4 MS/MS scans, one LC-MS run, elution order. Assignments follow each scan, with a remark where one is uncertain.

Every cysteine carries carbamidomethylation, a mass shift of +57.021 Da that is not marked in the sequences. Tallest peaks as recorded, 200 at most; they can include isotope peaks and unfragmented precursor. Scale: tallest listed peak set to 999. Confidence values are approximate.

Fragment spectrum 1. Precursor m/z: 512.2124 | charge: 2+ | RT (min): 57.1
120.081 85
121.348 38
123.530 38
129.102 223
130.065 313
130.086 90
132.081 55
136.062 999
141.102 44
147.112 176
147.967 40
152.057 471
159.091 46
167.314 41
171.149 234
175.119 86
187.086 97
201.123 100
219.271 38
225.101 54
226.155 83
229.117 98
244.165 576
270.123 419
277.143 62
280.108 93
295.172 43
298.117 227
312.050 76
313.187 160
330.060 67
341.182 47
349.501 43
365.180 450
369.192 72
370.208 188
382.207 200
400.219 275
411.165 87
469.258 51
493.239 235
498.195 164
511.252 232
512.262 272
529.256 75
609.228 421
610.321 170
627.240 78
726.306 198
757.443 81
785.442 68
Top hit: [Gln->pyro-Glu]-QWVESS[Phospho]PK, probability 0.98
Precursor error: -0.8 ppm
Intensity explained: 40%
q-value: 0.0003
Fragment matches:
ion	m/z
y1-H2O	129.102
y1-NH3	130.086
y1	147.112
W immonium	159.091
y2-H2O	226.155
y2	244.165
a2	270.123
b2-H2O	280.108
b2	298.117
y3-H3PO4	313.187
a3	369.192
y4-H3PO4	400.219
y3	411.165
y4	498.195
y5-H3PO4	529.256
y5-H2O	609.228
y5	627.240
y6	726.306

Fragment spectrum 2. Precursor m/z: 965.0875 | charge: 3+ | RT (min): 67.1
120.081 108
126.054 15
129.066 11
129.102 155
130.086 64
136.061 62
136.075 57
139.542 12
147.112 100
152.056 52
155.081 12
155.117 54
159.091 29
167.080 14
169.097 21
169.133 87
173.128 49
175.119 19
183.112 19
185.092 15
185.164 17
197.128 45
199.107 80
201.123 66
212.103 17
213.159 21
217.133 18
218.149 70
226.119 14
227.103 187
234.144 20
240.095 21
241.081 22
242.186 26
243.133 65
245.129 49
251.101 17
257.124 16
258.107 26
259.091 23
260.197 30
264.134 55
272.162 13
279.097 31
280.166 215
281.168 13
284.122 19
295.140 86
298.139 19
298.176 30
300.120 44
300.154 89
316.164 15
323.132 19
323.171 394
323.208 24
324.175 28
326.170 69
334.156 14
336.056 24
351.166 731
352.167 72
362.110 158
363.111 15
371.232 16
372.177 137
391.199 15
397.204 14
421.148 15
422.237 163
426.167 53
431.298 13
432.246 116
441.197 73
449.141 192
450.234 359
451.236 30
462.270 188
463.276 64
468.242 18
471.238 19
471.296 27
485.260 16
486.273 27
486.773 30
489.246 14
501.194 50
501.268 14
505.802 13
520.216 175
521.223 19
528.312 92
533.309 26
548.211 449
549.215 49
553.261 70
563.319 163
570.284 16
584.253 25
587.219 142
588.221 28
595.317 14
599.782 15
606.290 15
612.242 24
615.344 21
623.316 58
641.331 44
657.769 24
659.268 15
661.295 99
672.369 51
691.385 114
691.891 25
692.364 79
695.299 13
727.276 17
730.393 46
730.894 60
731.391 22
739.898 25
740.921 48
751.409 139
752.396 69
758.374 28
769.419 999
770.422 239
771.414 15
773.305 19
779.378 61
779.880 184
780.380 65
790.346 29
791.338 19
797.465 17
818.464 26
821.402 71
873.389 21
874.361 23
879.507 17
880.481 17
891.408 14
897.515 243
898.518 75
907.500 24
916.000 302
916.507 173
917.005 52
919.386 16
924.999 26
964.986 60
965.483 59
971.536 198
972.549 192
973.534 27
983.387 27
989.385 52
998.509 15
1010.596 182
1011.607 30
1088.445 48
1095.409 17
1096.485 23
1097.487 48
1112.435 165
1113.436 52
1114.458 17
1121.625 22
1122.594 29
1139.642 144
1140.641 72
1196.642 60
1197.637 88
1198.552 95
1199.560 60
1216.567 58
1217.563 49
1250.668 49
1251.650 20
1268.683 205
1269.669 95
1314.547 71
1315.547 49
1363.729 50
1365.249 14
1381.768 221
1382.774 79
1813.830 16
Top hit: YDFWDQQEPVTVAPEVDTSSS[Phospho]PTSK, probability 0.40 / YDFWDQQEPVTVAPEVDTSS[Phospho]SPTSK, probability 0.20 / YDFWDQQEPVTVAPEVDTS[Phospho]SSPTSK, probability 0.15 / YDFWDQQEPVTVAPEVDT[Phospho]SSSPTSK, probability 0.10
Same sequence; the site is what is uncertain.
Fragment matches for the leading candidate:
ion	m/z
F immonium	120.081
y1-H2O	129.102
y1-NH3	130.086
Y immonium	136.075
y1	147.112
W immonium	159.091
y2	234.144
a2	251.101
b2	279.097
y5++	300.120
b3	426.167
y4	432.246
y5-H3PO4	501.268
a4	584.253
b4	612.242
y12++	657.769
b5	727.276
y7	773.305
y8	874.361
y17++	891.408
b7	983.387
y9	989.385
y10	1088.445
b8-NH3	1095.409
b8	1112.435
b8 isotope	1113.436
y12-H3PO4	1216.567
y12-H3PO4 isotope	1217.563
y12	1314.547
y12 isotope	1315.547

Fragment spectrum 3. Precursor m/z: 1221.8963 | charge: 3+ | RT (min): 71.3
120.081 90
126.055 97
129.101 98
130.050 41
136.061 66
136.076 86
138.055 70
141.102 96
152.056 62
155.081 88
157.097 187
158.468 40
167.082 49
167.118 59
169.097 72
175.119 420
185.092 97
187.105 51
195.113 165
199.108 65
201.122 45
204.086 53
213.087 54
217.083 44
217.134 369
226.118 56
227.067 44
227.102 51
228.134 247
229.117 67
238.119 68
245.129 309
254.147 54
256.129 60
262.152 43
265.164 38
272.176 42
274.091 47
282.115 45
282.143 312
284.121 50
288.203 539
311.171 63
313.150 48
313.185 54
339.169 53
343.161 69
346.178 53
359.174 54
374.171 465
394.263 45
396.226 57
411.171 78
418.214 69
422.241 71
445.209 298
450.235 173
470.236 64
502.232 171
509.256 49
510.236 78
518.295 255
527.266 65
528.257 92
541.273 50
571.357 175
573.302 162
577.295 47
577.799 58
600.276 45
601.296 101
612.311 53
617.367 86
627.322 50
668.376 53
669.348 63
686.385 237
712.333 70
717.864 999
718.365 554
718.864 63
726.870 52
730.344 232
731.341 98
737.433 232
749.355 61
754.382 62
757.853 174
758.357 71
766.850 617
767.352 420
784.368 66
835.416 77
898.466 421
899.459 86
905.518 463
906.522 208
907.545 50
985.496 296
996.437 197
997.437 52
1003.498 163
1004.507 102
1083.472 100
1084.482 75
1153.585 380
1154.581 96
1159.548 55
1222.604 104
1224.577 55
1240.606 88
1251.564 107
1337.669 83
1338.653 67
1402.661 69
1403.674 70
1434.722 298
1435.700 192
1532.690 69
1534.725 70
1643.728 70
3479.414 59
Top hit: QVMSVVQDEESGLPFEAGVEPPSPASPDS[Phospho]VTELR, probability 0.90
Precursor error: -0.8 ppm
Intensity explained: 70%
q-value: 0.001
Fragment matches:
ion	m/z
F immonium	120.081
internal-GV-CO	129.101
internal-PA-CO	141.102
internal-GV	157.097
internal-PS-H2O	167.082
internal-PP-CO	167.118
internal-PA	169.097
y1	175.119
internal-PS	185.092
internal-PP	195.113
internal-EP-CO	199.108
internal-VT	201.122
internal-PD	213.087
internal-ES	217.083
internal-PF-CO	217.134
internal-EP	227.102
b2	228.134
internal-VE	229.117
internal-SPA-H2O	238.119
internal-PF	245.129
internal-SPA	256.129
internal-PPS	282.143
y2	288.203
internal-VQD	343.161
b3	359.174
internal-PFE	374.171
internal-PFEA	445.209
internal-PPSPA	450.235
internal-PFEAG	502.232
y4	518.295
b5-H2O	527.266
b5-NH3	528.257
y11-H3PO4++	577.295
y11-H3PO4++ isotope	577.799
internal-PFEAGV	601.296
y5	617.367
b6-NH3	627.322
y13-H3PO4++	669.348
y6-H3PO4	686.385
y14-H3PO4++	717.864
y14-H3PO4++ isotope	718.365
y14-H3PO4++ 2nd isotope	718.864
b7-H2O	754.382
y14-H2O++	757.853
y14-H2O++ isotope	758.357
y14++	766.850
y14++ isotope	767.352
y6	784.368
y8-H3PO4	898.466
y9-H3PO4	985.496
y8	996.437
y8 isotope	997.437
y9	1083.472
y9 isotope	1084.482
y11-H3PO4	1153.585
y11-H3PO4 isotope	1154.581
y12-H3PO4	1240.606
y11	1251.564
y13-H3PO4	1337.669
b13	1402.661
b13 isotope	1403.674
y14-H3PO4	1434.722
y14	1532.690
y15-H2O	1643.728

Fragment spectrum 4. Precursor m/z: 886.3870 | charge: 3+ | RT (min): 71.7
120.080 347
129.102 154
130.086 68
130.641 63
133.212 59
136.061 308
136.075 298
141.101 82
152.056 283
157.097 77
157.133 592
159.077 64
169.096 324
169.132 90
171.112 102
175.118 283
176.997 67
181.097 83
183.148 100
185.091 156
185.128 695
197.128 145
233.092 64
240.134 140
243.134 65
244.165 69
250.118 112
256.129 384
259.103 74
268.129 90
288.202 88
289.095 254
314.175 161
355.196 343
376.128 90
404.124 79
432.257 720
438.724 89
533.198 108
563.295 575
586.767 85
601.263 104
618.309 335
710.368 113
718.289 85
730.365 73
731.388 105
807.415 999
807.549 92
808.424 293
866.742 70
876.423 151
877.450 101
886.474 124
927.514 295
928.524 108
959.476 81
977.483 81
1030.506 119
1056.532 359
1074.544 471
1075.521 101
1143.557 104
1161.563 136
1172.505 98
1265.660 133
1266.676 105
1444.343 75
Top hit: ALEYSNGIFDCQSPTS[Phospho]PFMGSLR, probability 0.98
Precursor error: +2.0 ppm
Intensity explained: 56%
Fragment matches:
ion	m/z
F immonium	120.080
Y immonium	136.075
internal-SP-CO	157.097
a2	157.133
internal-GI	171.112
y1	175.118
internal-SP	185.091
b2	185.128
internal-LE	243.134
internal-SNG	259.103
y2	288.202
internal-CQ	289.095
b3	314.175
internal-CQS	376.128
internal-DCQ	404.124
y4	432.257
y8-H3PO4++	438.724
y5	563.295
y10++	586.767
y6	710.368
b7-NH3	718.289
y7	807.415
y7 isotope	808.424
y8-H3PO4	876.423
b9-H2O	977.483
y10-H3PO4	1074.544
y11-H3PO4	1161.563
y10	1172.505

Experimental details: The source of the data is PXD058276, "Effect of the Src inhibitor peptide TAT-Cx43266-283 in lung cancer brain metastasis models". Origin (species): Mus musculus. Protein digestion was performed with trypsin. Spectra were acquired on Q Exactive.